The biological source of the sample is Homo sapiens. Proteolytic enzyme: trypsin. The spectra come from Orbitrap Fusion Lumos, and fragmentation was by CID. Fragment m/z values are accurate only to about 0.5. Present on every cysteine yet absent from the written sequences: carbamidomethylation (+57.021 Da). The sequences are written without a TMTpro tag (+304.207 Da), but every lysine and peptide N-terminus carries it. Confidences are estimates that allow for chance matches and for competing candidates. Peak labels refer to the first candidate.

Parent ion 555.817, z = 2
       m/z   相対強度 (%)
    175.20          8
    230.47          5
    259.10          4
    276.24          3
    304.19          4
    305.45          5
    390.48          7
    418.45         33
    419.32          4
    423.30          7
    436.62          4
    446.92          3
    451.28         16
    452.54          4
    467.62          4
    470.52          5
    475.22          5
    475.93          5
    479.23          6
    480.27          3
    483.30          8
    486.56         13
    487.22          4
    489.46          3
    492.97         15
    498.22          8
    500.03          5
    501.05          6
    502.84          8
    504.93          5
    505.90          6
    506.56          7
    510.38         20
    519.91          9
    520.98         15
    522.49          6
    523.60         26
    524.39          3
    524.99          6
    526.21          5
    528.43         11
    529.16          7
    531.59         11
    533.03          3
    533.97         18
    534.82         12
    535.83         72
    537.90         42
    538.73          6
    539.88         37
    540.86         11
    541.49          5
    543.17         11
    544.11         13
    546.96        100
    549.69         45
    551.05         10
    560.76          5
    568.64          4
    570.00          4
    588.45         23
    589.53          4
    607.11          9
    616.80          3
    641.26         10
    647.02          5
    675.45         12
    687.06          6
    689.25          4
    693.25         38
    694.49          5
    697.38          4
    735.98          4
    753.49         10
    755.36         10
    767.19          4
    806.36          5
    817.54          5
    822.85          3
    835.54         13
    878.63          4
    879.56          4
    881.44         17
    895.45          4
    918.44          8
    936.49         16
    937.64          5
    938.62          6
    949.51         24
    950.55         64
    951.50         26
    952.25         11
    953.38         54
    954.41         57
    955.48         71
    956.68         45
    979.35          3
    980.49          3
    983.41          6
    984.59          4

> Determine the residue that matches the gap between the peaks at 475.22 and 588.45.
The peaks are 113.23 apart, matching leucine or isoleucine (L/I) with residue mass 113.08.

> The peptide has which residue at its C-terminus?
Arginine (R).

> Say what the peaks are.
546.96 (p-H2O^2), 693.25 (y6), 418.45 (b1), 588.45 (b3), 936.49 (b6), 835.54 (b5), 675.45 (b4), 175.20 (y1), 390.48 (a1), 475.22 (b2), 937.64 (b6 M+1), 817.54 (b5-H2O), 589.53 (b3 M+1), 276.24 (y2)

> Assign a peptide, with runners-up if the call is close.
LGISCTR
Match confidence: 98%

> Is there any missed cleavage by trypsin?
There are none.

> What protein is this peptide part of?
Germinal-center associated nuclear protein (MCM3AP, O60318), residues 1305 to 1311.

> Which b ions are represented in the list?
b1, b2, b3, b4, b5 and b6.

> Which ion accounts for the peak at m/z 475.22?
mz=475.22; ion=b2; description=the first 2 residues (LG), charge 1+